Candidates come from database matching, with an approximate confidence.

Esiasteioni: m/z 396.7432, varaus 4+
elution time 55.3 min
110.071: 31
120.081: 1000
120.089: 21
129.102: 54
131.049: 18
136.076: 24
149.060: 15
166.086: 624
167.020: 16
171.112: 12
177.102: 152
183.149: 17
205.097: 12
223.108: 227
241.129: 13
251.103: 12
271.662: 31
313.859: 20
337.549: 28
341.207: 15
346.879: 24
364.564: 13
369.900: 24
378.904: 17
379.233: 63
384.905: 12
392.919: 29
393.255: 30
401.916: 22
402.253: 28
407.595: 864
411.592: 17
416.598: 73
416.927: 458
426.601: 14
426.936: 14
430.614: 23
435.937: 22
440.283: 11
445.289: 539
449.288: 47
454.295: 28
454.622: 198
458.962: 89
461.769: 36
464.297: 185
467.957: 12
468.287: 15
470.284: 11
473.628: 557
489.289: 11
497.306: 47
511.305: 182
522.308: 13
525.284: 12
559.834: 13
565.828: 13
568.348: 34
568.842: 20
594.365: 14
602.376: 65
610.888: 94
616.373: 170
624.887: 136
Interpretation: TRQRLAGRVPLIGF [very strong]
Formula: C71H122N24O17; Mass error: +1.1 ppm; Bonds covered: 7 of 13; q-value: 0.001; Protein match: Uroporphyrinogen decarboxylase (UROD, P06132); Taxon: Homo sapiens; Residues the ladder does not order: T1-R4, L5-R8
Peak annotations:
120.08,imm F
166.09,y1
171.11,int(IG)
205.10,y2-H2O
223.11,y2
241.13,b2-NH3
271.66,b4 2+
313.86,b8 3+
346.88,b9 3+
379.23,b10 3+
416.93,b11 3+
454.62,b12 3+
461.77,b8-NH3 2+
470.28,b8 2+
473.63,b13 3+
511.31,b9-NH3 2+
525.28,b4-NH3
559.83,b10-NH3 2+
568.35,b10 2+
616.37,b11-NH3 2+
624.89,b11 2+

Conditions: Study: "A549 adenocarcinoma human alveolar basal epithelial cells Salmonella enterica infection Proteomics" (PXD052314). Organisms in this study: Escherichia coli and Homo sapiens. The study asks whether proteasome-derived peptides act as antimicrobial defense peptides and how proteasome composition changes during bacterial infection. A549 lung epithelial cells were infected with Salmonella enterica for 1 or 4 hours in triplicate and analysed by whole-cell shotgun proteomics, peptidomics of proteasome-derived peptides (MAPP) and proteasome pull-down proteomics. Experimental condition: strain: A549; material: cells. Keep in mind that nobody digested this sample with a protease before measuring it. Spectra from Orbitrap Exploris 480, fragmentation method HCD.